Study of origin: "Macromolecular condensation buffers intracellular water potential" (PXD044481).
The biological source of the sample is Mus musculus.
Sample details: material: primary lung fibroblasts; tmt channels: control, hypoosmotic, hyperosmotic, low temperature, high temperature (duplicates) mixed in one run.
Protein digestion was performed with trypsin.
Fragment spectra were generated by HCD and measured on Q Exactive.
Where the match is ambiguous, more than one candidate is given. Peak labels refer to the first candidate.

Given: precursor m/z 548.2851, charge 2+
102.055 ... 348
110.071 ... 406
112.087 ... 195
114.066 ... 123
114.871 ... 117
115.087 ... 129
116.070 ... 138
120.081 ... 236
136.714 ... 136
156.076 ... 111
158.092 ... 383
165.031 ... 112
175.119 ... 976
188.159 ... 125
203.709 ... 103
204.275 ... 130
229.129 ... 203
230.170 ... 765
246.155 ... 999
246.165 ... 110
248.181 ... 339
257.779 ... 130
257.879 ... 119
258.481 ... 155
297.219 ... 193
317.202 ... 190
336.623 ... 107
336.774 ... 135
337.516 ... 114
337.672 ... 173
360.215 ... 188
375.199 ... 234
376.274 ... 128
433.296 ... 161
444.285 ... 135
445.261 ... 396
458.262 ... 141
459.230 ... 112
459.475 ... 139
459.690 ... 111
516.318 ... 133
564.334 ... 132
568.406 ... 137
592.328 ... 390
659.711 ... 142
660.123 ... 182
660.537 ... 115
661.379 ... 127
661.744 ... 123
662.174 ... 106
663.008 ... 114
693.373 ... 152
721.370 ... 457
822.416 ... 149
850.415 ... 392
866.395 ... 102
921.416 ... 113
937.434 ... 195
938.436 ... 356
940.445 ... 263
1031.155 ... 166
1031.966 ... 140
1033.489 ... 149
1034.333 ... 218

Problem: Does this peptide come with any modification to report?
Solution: Yes, list a TMT 6/10/11-plex tag on the N-terminus.

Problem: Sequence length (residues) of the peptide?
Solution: 7 residues.

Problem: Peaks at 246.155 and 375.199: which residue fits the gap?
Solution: The separation is 129.044, consistent with glutamate (E) at residue mass 129.043.

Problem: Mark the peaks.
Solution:
y1+ +R 175.119
y2+ +A 246.155
y3+ +E 375.199
b1+ +(+229.16)-S 317.202
b2+ +Q 445.261
b3+ +F 592.328
b4+ +E 721.370
b5+ +E 850.415
y1-NH3+ 158.092
y2-NH3+ 229.129
a3+ 564.334
a4+ 693.373
a5+ 822.416
imm. E 102.055
imm. R-NH3 112.087
imm. F 120.081
intact tag 230.170

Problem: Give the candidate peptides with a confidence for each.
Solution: (+229.16)-SQFEEAR (confidence 98%)

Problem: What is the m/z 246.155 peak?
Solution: m/z 246.155 is due to y2+, that is, the last 2 residues (AR), charge 1+.

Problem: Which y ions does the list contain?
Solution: y1, y2 and y3.

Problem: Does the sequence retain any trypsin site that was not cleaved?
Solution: It has none.